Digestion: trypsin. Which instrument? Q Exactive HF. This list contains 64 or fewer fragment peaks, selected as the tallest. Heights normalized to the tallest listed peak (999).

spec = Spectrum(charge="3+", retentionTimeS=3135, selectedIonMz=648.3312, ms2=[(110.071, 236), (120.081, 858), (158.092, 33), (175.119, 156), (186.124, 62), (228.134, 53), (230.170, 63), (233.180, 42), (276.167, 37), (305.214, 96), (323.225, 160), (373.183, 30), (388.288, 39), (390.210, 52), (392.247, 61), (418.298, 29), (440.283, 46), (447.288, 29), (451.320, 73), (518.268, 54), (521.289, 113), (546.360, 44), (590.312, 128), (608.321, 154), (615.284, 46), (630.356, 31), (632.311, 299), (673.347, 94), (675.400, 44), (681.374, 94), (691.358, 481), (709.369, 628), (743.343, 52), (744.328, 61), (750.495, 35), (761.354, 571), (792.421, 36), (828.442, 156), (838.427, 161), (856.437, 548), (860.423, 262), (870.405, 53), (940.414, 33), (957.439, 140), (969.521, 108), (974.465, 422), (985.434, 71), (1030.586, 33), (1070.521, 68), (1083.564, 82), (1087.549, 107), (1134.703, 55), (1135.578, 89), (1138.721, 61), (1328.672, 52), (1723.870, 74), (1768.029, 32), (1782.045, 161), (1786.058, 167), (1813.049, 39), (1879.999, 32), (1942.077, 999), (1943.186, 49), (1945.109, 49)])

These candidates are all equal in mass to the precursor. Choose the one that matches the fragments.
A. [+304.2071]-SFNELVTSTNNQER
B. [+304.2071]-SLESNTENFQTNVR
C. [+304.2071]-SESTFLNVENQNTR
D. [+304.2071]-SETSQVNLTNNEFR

C, [+304.2071]-SESTFLNVENQNTR.

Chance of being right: 99%
Assignments:
| m/z | ion |
|---|---|
| 175.119 | y1 |
| 276.167 | y2 |
| 390.210 | y3 |
| 518.268 | y4 |
| 632.311 | y5 |
| 761.354 | y6 |
| 860.423 | y7 |
| 974.465 | y8 |
| 1087.549 | y9 |
| 392.247 | b1 |
| 521.289 | b2 |
| 608.321 | b3 |
| 709.369 | b4 |
| 856.437 | b5 |
| 969.521 | b6 |
| 1083.564 | b7 |
| 158.092 | y1-17 |
| 373.183 | y3-17 |
| 615.284 | y5-17 |
| 743.343 | y6-18 |
| 744.328 | y6-17 |
| 957.439 | y8-17 |
| 1070.521 | y9-17 |
| 590.312 | b3-18 |
| 691.358 | b4-18 |
| 838.427 | b5-18 |
| 681.374 | a4 |
| 828.442 | a5 |
| 228.134 | internal-LN |
| 120.081 | F immonium |
| 305.214 | intact tag |